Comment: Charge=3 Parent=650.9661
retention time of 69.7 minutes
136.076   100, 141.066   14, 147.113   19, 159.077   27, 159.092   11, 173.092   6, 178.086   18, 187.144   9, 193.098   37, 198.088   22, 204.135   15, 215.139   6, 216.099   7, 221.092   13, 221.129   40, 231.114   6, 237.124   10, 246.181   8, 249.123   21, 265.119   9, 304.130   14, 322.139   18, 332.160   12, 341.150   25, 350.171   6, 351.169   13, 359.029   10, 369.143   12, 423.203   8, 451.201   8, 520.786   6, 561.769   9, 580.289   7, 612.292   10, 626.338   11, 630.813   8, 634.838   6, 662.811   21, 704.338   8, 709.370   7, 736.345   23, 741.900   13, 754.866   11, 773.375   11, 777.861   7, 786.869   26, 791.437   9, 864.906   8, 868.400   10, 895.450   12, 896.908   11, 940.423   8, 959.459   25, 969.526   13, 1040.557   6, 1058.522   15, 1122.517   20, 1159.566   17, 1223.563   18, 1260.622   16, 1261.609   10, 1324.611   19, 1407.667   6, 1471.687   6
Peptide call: ASGYTFTTYWM(+15.99)H(+57.02)WVK
Conf.: 0.70
Close rivals: none
Precursor neutral mass: 1949.876 Da
Peak labels: Imm-Y 136.076, b2-18 141.066, y1 147.113, b2 159.077, Imm-W 159.092, int(GY-28) 193.098, b3-18 198.088, b3 216.099, int(GY) 221.092, int(TF-28) 221.129, int(TF-18) 231.114, int(YT-28) 237.124, y2 246.181, int(TF) 249.123, int(YT) 265.119, int(GYT-18) 304.130, int(GYT) 322.139, int(TFT-18) 332.160, int(TFT) 350.171, int(TYW) 451.201, y7^2 561.769, y8-64^2 580.289, y8^2 612.292, y4 626.338, y9-64^2 630.813, y9^2 662.811, y10^2 736.345, y11-64^2 754.866, y5 773.375, y11-18^2 777.861, y11^2 786.869, y13-64^2 864.906, y12^2 868.400, y13^2 896.908, y14^2 940.423, y6 959.459, y7-64 1058.522, y7 1122.517, y8-64 1159.566, y8 1223.563, y9-64 1260.622, y9 1324.611, y10 1471.687

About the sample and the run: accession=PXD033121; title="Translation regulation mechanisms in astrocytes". Organism(s): Mus musculus. Cleavage enzyme: trypsin. Mass spectrometer: Q Exactive HF. Fragmentation method: HCD.